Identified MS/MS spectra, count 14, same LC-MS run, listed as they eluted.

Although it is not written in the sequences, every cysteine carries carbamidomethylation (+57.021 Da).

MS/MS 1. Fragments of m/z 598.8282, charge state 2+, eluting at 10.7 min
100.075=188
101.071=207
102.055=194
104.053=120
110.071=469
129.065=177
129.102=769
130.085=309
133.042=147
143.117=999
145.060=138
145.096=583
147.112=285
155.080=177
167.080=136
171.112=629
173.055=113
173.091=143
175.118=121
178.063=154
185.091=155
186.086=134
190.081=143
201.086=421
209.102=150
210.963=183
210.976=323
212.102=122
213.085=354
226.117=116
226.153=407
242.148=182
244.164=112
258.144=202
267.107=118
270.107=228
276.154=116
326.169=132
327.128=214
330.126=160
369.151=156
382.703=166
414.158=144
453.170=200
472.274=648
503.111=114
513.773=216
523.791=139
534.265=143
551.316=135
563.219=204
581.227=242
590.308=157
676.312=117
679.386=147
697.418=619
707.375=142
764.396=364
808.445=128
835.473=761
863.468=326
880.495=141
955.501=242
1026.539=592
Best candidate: AVAEEPKPVEK (confidence 99%)
Matched intensity: 42%
Fragment ions:
mz,ion
147.112,y1 +K
276.154,y2 +E
472.274,y4 +PV
697.418,y6 +PK
955.501,y8 +EE
1026.539,y9 +A
513.773,y9^2
171.112,b2 +AV
242.148,b3 +A
129.102,y1-H2O
130.085,y1-NH3
258.144,y2-H2O
808.445,y7-H2O
707.375,b7-H2O
143.117,a2
590.308,p-NH3^2
326.169,int(PVE)
330.126,int(AEE)
551.316,int(PKPVE)
102.055,imm(E)

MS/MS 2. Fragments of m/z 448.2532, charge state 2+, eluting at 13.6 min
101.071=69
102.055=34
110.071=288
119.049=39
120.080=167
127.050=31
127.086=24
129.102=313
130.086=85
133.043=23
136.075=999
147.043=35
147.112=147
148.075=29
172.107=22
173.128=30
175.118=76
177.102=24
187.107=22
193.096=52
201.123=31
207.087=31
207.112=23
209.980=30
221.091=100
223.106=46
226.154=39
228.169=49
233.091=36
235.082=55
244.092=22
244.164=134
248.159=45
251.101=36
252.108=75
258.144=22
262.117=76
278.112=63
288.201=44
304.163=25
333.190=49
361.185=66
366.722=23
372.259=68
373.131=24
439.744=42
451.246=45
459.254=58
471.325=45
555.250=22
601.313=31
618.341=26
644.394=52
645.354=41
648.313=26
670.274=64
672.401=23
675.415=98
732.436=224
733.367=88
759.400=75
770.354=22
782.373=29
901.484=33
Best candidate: YGGFVKPK (confidence 99%)
Matched intensity: 59%
Fragment ions:
mz,ion
147.112,y1 +K
244.164,y2 +P
372.259,y3 +K
471.325,y4 +V
675.415,y6 +GF
732.436,y7 +G
366.722,y7^2
221.091,b2 +YG
278.112,b3 +G
129.102,y1-H2O
130.086,y1-NH3
226.154,y2-H2O
193.096,a2
439.744,p-NH3^2
228.169,int(VK)
262.117,int(GGF)
304.163,int(GFV)
361.185,int(GGFV)
120.080,imm(F)
136.075,imm(Y)

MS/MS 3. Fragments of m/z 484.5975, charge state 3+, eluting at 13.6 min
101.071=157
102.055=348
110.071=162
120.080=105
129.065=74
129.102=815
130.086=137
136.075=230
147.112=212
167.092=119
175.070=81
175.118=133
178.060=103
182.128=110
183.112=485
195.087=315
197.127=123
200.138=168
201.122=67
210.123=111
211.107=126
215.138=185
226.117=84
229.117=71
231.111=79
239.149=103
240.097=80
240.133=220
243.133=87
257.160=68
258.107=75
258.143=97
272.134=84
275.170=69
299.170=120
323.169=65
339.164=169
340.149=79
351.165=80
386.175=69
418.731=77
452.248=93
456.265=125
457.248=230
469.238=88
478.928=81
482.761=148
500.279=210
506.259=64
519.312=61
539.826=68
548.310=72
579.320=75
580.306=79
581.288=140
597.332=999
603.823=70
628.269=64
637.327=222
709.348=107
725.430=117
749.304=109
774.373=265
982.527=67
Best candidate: QVEIEQKPPQQK (confidence 99%)
Matched intensity: 51%
Fragment ions:
mz,ion
147.112,y1 +K
275.170,y2 +Q
500.279,y4 +PQ
597.332,y5 +P
299.170,y5^2
725.430,y6 +K
982.527,y8 +EQ
548.310,y9^2 +I
129.102,y1-H2O
130.086,y1-NH3
257.160,y2-H2O
258.143,y2-NH3
580.306,y5-NH3
418.731,y7-NH3^2
482.761,y8-H2O^2
603.823,y10-H2O^2
210.123,b2-H2O
211.107,b2-NH3
339.164,b3-H2O
340.149,b3-NH3
452.248,b4-H2O
581.288,b5-H2O
709.348,b6-H2O
101.071,a1
200.138,a2
323.169,int(PPQ)
102.055,imm(E)

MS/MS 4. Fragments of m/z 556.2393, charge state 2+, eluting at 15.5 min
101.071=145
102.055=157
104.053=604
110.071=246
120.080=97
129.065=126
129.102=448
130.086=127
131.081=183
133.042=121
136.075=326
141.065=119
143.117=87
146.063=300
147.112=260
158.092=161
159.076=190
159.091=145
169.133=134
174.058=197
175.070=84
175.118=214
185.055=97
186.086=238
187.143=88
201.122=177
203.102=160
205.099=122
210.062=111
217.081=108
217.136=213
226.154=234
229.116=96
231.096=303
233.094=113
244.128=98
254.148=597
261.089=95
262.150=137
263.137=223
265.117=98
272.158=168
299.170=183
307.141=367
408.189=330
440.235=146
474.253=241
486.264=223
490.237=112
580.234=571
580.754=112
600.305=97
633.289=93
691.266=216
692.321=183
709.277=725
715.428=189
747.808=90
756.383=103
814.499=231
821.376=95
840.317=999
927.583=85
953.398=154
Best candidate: GTIMEGDTCK (confidence 99%)
Matched intensity: 49%
Fragment ions:
mz,ion
147.112,y1 +K
307.141,y2 +C
408.189,y3 +T
580.234,y5 +GD
709.277,y6 +E
840.317,y7 +M
953.398,y8 +I
159.076,b2 +GT
272.158,b3 +I
129.102,y1-H2O
130.086,y1-NH3
691.266,y6-H2O
141.065,b2-H2O
254.148,b3-H2O
131.081,a2
217.081,int(DT)
233.094,int(ME-CO)
261.089,int(ME)
102.055,imm(E)
104.053,imm(M)
133.042,imm(C(cam))

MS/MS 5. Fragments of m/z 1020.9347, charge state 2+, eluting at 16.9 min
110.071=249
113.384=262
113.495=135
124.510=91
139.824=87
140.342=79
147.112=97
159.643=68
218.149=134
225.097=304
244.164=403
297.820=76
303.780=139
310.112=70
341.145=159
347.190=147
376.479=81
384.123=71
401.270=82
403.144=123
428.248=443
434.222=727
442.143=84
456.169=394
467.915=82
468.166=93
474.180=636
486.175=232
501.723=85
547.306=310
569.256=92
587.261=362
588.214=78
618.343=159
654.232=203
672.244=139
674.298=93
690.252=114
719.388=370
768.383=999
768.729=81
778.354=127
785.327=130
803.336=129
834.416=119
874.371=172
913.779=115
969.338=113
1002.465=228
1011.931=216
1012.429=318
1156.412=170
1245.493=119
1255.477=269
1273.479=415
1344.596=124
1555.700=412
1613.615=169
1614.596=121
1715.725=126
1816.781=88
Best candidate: HSTCPNCETSVPNEPSPK (confidence 90%)
Matched intensity: 45%
Fragment ions:
mz,ion
147.112,y1 +K
244.164,y2 +P
428.248,y4 +PS
768.383,y7 +PNE
1344.596,y12
1555.700,y14 +PN
778.354,y14^2
1715.725,y15 +C
1816.781,y16 +T
225.097,b2 +HS
486.175,b4 +TC
1273.479,b11
1613.615,b14 +PNE
468.166,b4-H2O
1156.412,b10-H2O
1255.477,b11-H2O
1245.493,a11
1011.931,p-H2O^2
1012.429,p-NH3^2
341.145,int(PNE)
110.071,imm(H)

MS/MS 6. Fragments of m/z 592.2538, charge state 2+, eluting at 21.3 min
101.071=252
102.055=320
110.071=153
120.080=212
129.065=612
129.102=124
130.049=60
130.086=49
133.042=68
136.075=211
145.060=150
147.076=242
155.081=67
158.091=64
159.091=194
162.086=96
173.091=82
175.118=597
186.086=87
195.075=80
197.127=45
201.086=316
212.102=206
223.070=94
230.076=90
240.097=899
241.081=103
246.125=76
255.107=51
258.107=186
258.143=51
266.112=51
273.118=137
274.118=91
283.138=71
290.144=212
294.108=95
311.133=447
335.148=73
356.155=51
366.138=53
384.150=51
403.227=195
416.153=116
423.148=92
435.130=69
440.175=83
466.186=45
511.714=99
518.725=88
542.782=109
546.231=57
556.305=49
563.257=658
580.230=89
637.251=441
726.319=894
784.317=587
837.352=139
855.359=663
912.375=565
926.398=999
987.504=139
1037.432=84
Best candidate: EQAEYCIDR (confidence 99%)
Matched intensity: 59%
Fragment ions:
mz,ion
175.118,y1 +R
290.144,y2 +D
403.227,y3 +I
563.257,y4 +C
726.319,y5 +Y
855.359,y6 +E
926.398,y7 +A
258.107,b2 +EQ
158.091,y1-NH3
273.118,y2-NH3
546.231,y4-NH3
837.352,y6-H2O
1037.432,y8-NH3
518.725,y8-H2O^2
240.097,b2-H2O
241.081,b2-NH3
311.133,b3-H2O
440.175,b4-H2O
102.055,a1
173.091,int(AE-CO)
201.086,int(AE)
246.125,int(CI-CO)
274.118,int(CI)
101.071,imm(Q)
133.042,imm(C(cam))
136.075,imm(Y)

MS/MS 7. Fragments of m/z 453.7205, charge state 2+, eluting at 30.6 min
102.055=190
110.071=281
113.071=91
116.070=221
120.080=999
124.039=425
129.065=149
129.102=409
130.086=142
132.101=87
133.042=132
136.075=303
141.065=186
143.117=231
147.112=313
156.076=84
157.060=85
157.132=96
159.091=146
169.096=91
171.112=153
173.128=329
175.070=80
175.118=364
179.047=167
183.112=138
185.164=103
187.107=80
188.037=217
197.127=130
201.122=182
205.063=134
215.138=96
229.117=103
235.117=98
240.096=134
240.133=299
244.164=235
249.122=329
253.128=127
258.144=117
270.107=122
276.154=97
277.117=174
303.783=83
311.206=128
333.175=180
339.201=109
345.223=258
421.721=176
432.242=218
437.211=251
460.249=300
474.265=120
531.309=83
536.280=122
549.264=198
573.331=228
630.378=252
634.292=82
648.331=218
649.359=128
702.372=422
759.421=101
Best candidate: GM[+15.9949]EIDLGR (confidence 90%)
Matched intensity: 19%
Fragment ions:
mz,ion
175.118,y1 +R
345.223,y3 +LG
460.249,y4 +D
573.331,y5 +I
702.372,y6 +E
205.063,b2 +GM[+15.9949]
141.065,b2-CH4SO
270.107,b3-CH4SO
421.721,p-CH4SO^2
102.055,imm(E)

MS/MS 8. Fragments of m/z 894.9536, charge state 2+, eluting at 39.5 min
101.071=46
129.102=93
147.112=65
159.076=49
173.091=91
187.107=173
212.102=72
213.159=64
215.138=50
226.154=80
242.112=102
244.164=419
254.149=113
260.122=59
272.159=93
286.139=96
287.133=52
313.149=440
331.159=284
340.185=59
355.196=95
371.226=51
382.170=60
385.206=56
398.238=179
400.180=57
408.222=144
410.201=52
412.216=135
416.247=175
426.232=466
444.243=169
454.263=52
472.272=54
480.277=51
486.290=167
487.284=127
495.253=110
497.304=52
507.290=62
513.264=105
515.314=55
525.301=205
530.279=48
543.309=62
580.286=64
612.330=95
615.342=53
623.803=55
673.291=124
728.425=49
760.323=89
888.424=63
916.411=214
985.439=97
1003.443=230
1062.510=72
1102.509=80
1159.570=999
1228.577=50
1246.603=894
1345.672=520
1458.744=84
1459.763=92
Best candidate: ATGTIVSPSSCLQSGVPK (confidence 90%)
Matched intensity: 72%
Fragment ions:
mz,ion
147.112,y1 +K
244.164,y2 +P
487.284,y5 +SGV
615.342,y6 +Q
728.425,y7 +L
1062.510,y10 +SSC
1159.570,y11 +P
580.286,y11^2
1246.603,y12 +S
623.803,y12^2
1345.672,y13 +V
1458.744,y14 +I
173.091,b2 +AT
331.159,b4 +GT
444.243,b5 +I
543.309,b6 +V
129.102,y1-H2O
226.154,y2-H2O
212.102,b3-H2O
313.149,b4-H2O
426.232,b5-H2O
525.301,b6-H2O
612.330,b7-H2O
416.247,a5
515.314,a6
159.076,int(TG)
187.107,int(VS)
213.159,int(IV)
215.138,int(TI)
242.112,int(TGT-H2O)
254.149,int(GVP)
260.122,int(TGT)
272.159,int(GTI)
371.226,int(GTIV)
673.291,int(PSSCLQ)
101.071,imm(Q)

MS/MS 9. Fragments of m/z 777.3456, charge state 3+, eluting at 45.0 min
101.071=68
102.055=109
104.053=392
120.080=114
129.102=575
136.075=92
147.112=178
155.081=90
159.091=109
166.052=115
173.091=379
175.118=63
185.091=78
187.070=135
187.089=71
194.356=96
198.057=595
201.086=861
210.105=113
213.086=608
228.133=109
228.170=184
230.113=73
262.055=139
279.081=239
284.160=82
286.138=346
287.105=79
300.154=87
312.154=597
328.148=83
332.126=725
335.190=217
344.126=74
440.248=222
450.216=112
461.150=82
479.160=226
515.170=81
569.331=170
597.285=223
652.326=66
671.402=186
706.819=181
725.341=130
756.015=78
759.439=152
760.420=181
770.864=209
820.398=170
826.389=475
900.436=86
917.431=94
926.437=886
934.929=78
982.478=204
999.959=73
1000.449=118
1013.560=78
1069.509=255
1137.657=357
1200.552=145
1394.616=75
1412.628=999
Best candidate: AEMM[+15.9949]PDVKPDMSGVTQFDSTK (confidence 99%)
Matched intensity: 73%
Fragment ions:
mz,ion
147.112,y1 +K
335.190,y3 +ST
450.216,y4 +D
597.285,y5 +F
725.341,y6 +Q
826.389,y7 +T
982.478,y9 +GV
1069.509,y10 +S
1200.552,y11 +M
1412.628,y13 +PD
706.819,y13^2
770.864,y14^2 +K
820.398,y15^2 +V
926.437,y17^2 +PD
999.959,y18^2 +M[+15.9949]
201.086,b2 +AE
332.126,b3 +M
479.160,b4 +M[+15.9949]
129.102,y1-H2O
1394.616,y13-H2O
917.431,y17-H2O^2
461.150,b4-H2O
173.091,a2
756.015,p-CH4SO^3
185.091,int(PD-CO)
213.086,int(PD)
228.170,int(VK)
230.113,int(TQ)
279.081,int(MM[+15.9949])
312.154,int(PDV)
344.126,int(PDM)
440.248,int(PDVK)
652.326,int(PDVKPD)
101.071,imm(Q)
102.055,imm(E)
104.053,imm(M)
120.080,imm(F)

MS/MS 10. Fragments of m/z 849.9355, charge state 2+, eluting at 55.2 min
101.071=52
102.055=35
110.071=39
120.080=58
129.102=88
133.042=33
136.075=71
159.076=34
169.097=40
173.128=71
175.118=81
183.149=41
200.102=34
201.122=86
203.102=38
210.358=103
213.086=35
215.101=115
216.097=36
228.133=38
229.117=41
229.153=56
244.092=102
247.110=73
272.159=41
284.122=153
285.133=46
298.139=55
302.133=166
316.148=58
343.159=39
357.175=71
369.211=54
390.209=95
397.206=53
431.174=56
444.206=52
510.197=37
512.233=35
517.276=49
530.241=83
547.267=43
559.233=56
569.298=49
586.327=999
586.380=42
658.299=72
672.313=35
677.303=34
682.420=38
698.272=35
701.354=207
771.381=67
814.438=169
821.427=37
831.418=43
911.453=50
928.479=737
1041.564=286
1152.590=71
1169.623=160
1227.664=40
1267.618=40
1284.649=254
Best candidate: VDSLDQINLDPVTNR (confidence 99%)
Matched intensity: 78%
Fragment ions:
mz,ion
175.118,y1 +R
390.209,y3 +TN
586.327,y5 +PV
701.354,y6 +D
814.438,y7 +L
928.479,y8 +N
1041.564,y9 +I
1169.623,y10 +Q
1284.649,y11 +D
215.101,b2 +VD
302.133,b3 +S
530.241,b5 +LD
658.299,b6 +Q
771.381,b7 +I
569.298,y5-NH3
911.453,y8-NH3
1152.590,y10-NH3
1267.618,y11-NH3
284.122,b3-H2O
397.206,b4-H2O
512.233,b5-H2O
173.128,int(SL-CO)
201.122,int(SL)
213.086,int(DP)
216.097,int(TN)
228.133,int(IN)
229.117,int(LD)
244.092,int(DQ)
298.139,int(DSL-H2O)
316.148,int(DSL)
343.159,int(NLD)
357.175,int(LDQ)
431.174,int(DSLD)
444.206,int(SLDQ)
101.071,imm(Q)

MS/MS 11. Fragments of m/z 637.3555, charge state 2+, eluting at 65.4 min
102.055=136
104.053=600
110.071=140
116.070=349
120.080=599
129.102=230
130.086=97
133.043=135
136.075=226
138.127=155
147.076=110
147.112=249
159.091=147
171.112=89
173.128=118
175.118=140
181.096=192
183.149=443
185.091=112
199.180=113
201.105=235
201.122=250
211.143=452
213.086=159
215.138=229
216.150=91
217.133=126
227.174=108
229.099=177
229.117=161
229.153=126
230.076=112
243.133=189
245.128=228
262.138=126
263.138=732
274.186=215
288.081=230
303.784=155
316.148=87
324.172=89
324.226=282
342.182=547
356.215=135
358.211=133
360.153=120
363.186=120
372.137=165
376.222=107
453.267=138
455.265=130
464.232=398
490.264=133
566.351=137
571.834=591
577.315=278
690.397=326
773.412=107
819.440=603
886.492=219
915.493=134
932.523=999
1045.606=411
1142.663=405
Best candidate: MPLLEIITTDK (confidence 99%)
Matched intensity: 60%
Fragment ions:
mz,ion
147.112,y1 +K
262.138,y2 +D
363.186,y3 +T
464.232,y4 +T
577.315,y5 +I
690.397,y6 +I
819.440,y7 +E
932.523,y8 +L
1045.606,y9 +L
1142.663,y10 +P
571.834,y10^2
229.099,b2 +MP
342.182,b3 +L
455.265,b4 +L
129.102,y1-H2O
130.086,y1-NH3
915.493,y8-NH3
324.172,b3-H2O
201.105,a2
183.149,int(PL-CO)
199.180,int(LL-CO)
211.143,int(PL)
215.138,int(IT)
227.174,int(LL)
243.133,int(LE)
324.226,int(PLL)
356.215,int(LLE)
453.267,int(PLLE)
566.351,int(PLLEI)
102.055,imm(E)
104.053,imm(M)

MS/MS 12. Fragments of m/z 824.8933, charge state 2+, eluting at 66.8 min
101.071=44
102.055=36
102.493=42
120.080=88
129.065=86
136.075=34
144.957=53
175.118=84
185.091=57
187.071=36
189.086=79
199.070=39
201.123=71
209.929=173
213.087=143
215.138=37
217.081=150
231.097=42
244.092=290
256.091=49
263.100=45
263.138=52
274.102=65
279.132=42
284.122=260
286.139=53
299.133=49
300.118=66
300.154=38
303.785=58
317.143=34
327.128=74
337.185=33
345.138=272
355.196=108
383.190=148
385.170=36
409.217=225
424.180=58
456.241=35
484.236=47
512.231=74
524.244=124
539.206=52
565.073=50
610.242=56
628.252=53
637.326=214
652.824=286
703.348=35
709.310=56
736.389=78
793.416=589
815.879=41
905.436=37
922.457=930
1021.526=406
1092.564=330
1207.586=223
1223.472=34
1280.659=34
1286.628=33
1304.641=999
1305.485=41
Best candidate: AGDTPDAVEGVIDSFR (confidence 99%)
Matched intensity: 86%
Fragment ions:
mz,ion
175.118,y1 +R
409.217,y3 +SF
524.244,y4 +D
637.326,y5 +I
736.389,y6 +V
793.416,y7 +G
922.457,y8 +E
1021.526,y9 +V
1092.564,y10 +A
1207.586,y11 +D
1304.641,y12 +P
652.824,y12^2
703.348,y13^2 +T
129.065,b2 +AG
244.092,b3 +D
345.138,b4 +T
628.252,b7 +PDA
905.436,y8-NH3
1286.628,y12-H2O
327.128,b4-H2O
424.180,b5-H2O
539.206,b6-H2O
610.242,b7-H2O
709.310,b8-H2O
101.071,a2
317.143,a4
815.879,p-H2O^2
185.091,int(PD-CO)
187.071,int(DA)
189.086,int(DT-CO)
199.070,int(DT-H2O)
213.087,int(PD)
217.081,int(DT)
256.091,int(GDT-H2O)
274.102,int(GDT)
284.122,int(PDA)
286.139,int(DAV)
300.154,int(AVE)
383.190,int(PDAV)
385.170,int(TPDA)
512.231,int(PDAVE)
102.055,imm(E)
120.080,imm(F)

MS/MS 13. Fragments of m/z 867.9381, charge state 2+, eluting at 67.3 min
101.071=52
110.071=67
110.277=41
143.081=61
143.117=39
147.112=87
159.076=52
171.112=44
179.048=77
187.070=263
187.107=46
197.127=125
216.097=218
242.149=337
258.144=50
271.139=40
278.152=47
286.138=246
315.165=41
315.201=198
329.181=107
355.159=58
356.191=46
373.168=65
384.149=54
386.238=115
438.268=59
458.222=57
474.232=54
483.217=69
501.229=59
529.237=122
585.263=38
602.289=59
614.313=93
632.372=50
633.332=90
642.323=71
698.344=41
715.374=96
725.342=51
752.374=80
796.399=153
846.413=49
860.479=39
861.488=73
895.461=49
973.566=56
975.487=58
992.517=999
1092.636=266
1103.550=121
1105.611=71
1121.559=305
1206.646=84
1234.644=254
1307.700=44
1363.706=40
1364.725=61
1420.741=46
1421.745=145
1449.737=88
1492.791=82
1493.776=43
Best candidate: DAVSQLEPVYNQLMK (confidence 99%)
Matched intensity: 62%
Fragment ions:
mz,ion
147.112,y1 +K
278.152,y2 +M
633.332,y5 +NQL
796.399,y6 +Y
895.461,y7 +V
992.517,y8 +P
1121.559,y9 +E
1234.644,y10 +L
1449.737,y12 +SQ
187.070,b2 +DA
286.138,b3 +V
373.168,b4 +S
501.229,b5 +Q
614.313,b6 +L
975.487,y8-NH3
1103.550,y9-H2O
355.159,b4-H2O
483.217,b5-H2O
725.342,b7-H2O
159.076,a2
258.144,a3
143.117,int(AV-CO)
171.112,int(AV)
187.107,int(VS)
197.127,int(PV)
216.097,int(SQ)
315.165,int(VSQ)
329.181,int(SQL)
356.191,int(NQL)
458.222,int(SQLE)
474.232,int(PVYN)
602.289,int(PVYNQ)
715.374,int(PVYNQL)
101.071,imm(Q)
Likely also present: AAVAGGTTMIIDFVAPAK (2+, m/z 866.97): b2 143.081, b3 242.149, y3 315.201, y4 386.238, y6 632.372, y8 860.479, y9 973.566, y14 1420.741

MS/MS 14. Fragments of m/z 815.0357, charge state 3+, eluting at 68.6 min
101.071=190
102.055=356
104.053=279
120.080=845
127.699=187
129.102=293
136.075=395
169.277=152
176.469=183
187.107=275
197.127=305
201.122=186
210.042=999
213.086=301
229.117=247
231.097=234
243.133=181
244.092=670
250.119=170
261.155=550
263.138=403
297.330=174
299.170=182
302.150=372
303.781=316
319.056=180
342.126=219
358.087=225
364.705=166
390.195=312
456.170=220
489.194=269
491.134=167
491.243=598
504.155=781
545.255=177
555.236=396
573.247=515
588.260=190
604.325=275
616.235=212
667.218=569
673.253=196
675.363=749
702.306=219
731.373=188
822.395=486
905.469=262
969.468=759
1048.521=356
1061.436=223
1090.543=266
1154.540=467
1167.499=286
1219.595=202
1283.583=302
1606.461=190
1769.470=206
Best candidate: ETENVGSSQEVENAFM[+15.9949]ALTEGGK (confidence 99%)
Matched intensity: 55%
Fragment ions:
mz,ion
261.155,y3 +GGK
390.195,y4 +E
491.243,y5 +T
604.325,y6 +L
675.363,y7 +A
822.395,y8 +M[+15.9949]
969.468,y9 +F
1154.540,y11 +NA
1283.583,y12 +E
231.097,b2 +ET
573.247,b5 +ENV
1061.436,b10
129.102,y1-H2O
187.107,y2-NH3
905.469,y9-CH4SO
1090.543,y11-CH4SO
213.086,b2-H2O
342.126,b3-H2O
456.170,b4-H2O
555.236,b5-H2O
102.055,a1
545.255,a5
201.122,int(EV-CO)
229.117,int(EV)
244.092,int(EN)
101.071,imm(Q)
104.053,imm(M)
120.080,imm(F)

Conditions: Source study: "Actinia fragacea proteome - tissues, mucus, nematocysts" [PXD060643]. Species sampled: Actinia fragacea. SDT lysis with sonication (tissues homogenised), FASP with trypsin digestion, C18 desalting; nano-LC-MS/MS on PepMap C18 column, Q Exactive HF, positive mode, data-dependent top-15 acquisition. Sample details: extract: SDT buffer protein extract, trypsin digest. The protease used was trypsin. Setup: Q Exactive HF, HCD.